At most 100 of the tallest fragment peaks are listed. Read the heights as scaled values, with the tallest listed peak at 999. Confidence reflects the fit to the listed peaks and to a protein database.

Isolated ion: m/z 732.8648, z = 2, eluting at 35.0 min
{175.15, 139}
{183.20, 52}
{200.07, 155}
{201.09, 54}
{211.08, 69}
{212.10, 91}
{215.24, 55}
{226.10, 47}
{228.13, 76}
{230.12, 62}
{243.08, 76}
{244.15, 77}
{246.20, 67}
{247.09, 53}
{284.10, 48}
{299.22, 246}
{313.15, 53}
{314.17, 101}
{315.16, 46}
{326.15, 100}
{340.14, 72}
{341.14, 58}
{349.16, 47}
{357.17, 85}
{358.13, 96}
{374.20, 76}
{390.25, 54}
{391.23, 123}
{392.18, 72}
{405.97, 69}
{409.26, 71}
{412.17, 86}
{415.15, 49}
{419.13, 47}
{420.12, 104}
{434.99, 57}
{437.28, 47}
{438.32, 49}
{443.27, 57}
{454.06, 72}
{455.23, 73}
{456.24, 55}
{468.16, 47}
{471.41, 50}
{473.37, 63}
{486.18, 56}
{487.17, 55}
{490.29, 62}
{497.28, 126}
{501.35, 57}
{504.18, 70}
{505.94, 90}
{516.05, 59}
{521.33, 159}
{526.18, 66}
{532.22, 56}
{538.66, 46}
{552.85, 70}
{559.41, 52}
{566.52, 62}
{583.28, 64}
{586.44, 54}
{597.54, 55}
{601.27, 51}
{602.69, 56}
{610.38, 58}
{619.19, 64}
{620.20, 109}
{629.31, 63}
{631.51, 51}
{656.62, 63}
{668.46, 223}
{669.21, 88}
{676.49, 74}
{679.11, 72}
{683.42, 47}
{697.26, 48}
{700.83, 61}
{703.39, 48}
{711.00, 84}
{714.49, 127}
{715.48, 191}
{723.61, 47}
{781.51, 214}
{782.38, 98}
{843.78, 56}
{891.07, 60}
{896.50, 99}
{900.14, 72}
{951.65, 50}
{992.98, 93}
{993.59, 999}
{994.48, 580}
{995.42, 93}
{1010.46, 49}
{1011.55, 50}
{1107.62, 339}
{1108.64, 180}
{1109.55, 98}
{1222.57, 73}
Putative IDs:
1. GTAQNPDIFFQAR, very high, 99%
PTMs: none; Formula: C65H97N19O20; Calculated mass: 1463.7157 Da; Error: -0.5 ppm; Explained intensity: 41%; Backbone bonds with an ion: 10 of 12; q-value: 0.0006
Fragment annotation: 175.15 y1 | 246.20 y2 | 374.20 y3 | 521.33 y4 | 668.46 y5 | 781.51 y6 | 391.23 y6^2 | 896.50 y7 | 993.59 y8 | 497.28 y8^2 | 1107.62 y9 | 230.12 b3 | 358.13 b4 | 357.17 y3-17 | 212.10 b3-18 | 340.14 b4-18 | 455.23 b5-17 | 782.38 y6 M+1 | 994.48 y8 M+1 | 1108.64 y9 M+1

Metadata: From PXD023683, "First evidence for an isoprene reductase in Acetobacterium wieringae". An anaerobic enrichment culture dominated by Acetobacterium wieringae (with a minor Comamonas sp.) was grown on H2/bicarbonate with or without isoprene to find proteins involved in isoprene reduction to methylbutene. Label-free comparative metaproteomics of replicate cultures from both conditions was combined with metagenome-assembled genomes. Conditions of this sample: organism: enrichment culture (Acetobacterium wieringae and Comamonas sp.); material: cells; medium: H2/bicarbonate minimal medium; treatment: isoprene; time: 10 days. The digest was prepared with trypsin. Fragmentation: HCD; instrument: Orbitrap Fusion Lumos. The fragment scans are low resolution (about ±0.5 m/z).